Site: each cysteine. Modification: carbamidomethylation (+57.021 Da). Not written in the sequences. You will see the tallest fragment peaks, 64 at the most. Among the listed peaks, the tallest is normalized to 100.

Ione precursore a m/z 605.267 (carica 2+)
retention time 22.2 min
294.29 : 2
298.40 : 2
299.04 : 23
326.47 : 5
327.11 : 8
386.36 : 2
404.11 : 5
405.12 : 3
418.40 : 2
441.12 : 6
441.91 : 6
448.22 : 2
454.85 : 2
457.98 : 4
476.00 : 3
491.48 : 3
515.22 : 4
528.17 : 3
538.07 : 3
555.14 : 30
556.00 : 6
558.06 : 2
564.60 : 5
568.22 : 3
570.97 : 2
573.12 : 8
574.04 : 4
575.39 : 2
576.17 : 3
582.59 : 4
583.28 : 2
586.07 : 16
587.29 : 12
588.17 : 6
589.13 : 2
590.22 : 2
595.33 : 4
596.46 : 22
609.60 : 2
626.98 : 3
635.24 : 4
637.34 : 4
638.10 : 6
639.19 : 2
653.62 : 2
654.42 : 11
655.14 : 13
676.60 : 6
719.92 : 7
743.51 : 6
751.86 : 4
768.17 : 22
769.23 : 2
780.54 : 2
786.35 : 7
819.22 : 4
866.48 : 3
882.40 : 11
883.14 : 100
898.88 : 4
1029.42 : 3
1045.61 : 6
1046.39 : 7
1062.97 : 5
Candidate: YYDNVNFM(ox)K
P(correct): 99%
Modified residues: oxidation on M8
Formula: C55H76N12O17S
Monoisotopic mass: 1208.5172 Da
Matched intensity: 52%
Backbone bonds with an ion: 5 of 8
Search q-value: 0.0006
Protein match: Glycogen synthase (glgA, A0A2T5IN53)
Protein positions: 194-202
Organism: Trichococcus patagoniensis
Observed mass: 1208.519 Da
Assignments:
mz,ion
299.04,a2
327.11,b2
441.12,y3
555.14,y4
596.46,precursor-H2O^2
638.10,b5-NH3
639.19,b5-NH3 iso1
654.42,y5
655.14,b5
768.17,y6
883.14,y7

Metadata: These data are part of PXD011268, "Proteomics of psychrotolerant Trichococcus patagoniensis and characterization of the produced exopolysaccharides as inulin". Biological source: Trichococcus patagoniensis. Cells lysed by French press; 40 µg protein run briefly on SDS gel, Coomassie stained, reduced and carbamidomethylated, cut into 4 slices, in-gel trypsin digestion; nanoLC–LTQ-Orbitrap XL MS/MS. Sample details: strain: DSM 18806T; material: cells; treatment: growth at 0 °C; extract: French press lysate, in-gel tryptic digest; fraction: gel slice c. The peptides come from proteins digested with trypsin. The peptide ions were fragmented by CID. Low-resolution MS/MS; allow 0.5 m/z on fragment masses.